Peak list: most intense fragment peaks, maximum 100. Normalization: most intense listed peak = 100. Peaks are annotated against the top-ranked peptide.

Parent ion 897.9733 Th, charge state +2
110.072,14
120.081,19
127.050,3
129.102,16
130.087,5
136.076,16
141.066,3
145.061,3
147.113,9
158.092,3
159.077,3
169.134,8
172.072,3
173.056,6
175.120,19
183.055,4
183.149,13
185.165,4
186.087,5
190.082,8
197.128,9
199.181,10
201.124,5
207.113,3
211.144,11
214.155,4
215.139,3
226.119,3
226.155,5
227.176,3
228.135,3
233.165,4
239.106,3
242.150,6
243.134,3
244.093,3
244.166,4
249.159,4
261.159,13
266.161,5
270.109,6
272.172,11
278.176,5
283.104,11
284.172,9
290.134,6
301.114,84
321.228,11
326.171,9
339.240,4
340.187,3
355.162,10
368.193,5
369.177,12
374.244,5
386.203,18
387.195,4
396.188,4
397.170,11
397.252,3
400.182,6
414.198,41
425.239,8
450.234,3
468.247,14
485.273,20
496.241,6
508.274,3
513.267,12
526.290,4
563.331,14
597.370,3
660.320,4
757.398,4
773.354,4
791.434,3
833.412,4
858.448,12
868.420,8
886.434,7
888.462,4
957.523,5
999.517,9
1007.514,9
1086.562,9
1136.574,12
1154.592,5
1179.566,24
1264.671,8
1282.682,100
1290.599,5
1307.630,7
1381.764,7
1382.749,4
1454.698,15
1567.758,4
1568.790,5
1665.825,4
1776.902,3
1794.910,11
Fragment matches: 147.113 y(1) +K, 284.172 y(2) +H, 397.252 y(3) +I, 597.370 y(5) +SL, 757.398 y(6) +C[Carbamidomethyl], 858.448 y(7) +T, 957.523 y(8) +V, 1086.562 y(9) +E, 1282.682 y(11) +PV, 1381.764 y(12) +V, 172.072 b(2) +NG, 301.114 b(3) +E, 414.198 b(4) +I, 513.267 b(5) +V, 129.102 y(1)-H2O, 130.087 y(1)-NH3, 266.161 y(2)-H2O, 1264.671 y(11)-H2O, 283.104 b(3)-H2O, 396.188 b(4)-H2O, 397.170 b(4)-NH3, 496.241 b(5)-NH3, 386.203 a(4), 485.273 a(5), 326.171 int PVE, 425.239 int VPVE, 526.290 int PVEVT, 110.072 H immonium
Peptide candidates:
1. NGEIVPVEVTC[Carbamidomethyl]SLIHK (secure)
Modified residues: carbamidomethylation on C11
Calculated mass: 1793.9346 Da
Precursor error: -1.4 ppm
Intensity explained: 47%
Cleavages seen: 12 of 15
Species: Trichoplusia ni
Neutral mass: 1793.932 Da

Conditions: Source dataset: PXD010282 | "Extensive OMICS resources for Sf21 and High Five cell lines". Species in the dataset: Spodoptera frugiperda and Trichoplusia ni. The digest was prepared with trypsin. Fragment m/z values are singly charged equivalents where a charge could be assigned, and as recorded otherwise.